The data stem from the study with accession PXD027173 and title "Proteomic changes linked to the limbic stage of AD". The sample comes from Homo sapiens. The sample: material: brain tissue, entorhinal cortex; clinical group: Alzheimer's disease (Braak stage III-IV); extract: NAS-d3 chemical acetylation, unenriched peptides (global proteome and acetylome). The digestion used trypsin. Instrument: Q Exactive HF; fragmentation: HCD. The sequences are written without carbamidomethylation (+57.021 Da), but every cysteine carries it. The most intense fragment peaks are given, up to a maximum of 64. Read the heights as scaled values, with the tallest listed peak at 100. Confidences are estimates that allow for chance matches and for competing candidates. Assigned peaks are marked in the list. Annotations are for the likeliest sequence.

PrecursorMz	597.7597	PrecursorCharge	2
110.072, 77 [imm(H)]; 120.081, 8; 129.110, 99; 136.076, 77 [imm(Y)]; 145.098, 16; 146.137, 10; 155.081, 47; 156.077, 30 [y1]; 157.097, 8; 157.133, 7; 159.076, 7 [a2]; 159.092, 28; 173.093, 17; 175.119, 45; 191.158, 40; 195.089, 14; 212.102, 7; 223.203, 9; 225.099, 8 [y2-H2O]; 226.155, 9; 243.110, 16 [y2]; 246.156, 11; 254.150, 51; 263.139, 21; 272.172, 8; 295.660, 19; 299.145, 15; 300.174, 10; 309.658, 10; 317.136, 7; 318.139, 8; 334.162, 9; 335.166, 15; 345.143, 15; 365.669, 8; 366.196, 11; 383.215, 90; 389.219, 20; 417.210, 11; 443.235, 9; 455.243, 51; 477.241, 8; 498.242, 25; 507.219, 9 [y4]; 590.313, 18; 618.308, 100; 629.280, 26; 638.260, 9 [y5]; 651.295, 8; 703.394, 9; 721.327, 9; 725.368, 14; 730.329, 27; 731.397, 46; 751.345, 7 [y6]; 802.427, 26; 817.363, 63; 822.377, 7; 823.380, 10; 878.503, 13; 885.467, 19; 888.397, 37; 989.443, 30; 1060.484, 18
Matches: {"ADQELMTYSH": "80%", "something else": "20%"}